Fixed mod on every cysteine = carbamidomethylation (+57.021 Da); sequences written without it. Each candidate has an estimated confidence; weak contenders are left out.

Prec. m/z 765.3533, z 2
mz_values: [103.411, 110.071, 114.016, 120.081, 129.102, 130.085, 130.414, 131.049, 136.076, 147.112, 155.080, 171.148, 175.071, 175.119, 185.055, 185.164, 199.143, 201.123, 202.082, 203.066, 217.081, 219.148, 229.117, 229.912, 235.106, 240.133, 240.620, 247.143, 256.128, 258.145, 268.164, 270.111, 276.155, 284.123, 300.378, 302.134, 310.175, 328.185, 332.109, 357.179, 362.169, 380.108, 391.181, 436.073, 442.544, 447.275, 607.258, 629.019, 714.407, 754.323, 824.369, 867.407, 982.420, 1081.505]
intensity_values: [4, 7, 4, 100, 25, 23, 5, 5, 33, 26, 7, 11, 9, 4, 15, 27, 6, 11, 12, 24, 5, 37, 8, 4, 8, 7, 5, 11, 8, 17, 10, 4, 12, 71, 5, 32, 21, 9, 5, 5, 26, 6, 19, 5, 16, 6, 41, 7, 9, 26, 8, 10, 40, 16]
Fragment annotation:
m/z 120.081: immonium F
m/z 284.123: b3-H2O+
m/z 607.258: y5+
m/z 219.148: int(VF-CO)
m/z 302.134: b3+
m/z 754.323: y6+
m/z 147.112: y1+
m/z 362.169: int(FVD)
m/z 129.102: y1-H2O+
m/z 203.066: b2+
m/z 130.085: y1-NH3+
m/z 391.181: y3+
m/z 258.145: y2-H2O+
m/z 1081.505: y9+
m/z 185.055: b2-H2O+
m/z 276.155: y2+
m/z 247.143: int(VF)
m/z 201.123: int(DL-CO)
m/z 867.407: y7+
m/z 328.185: int(VDL)
m/z 175.071: a2+
m/z 229.117: int(DL)
m/z 235.106: int(FS)
m/z 217.081: int(SE)
m/z 332.109: int(SED)
Interpretation: DSVFVDLFSEDEK - 0.99
Mods: none
Intensity explained: 67%
Bonds covered: 9 of 12
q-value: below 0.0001

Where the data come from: Cleavage enzyme: trypsin. Spectra were acquired on Q Exactive.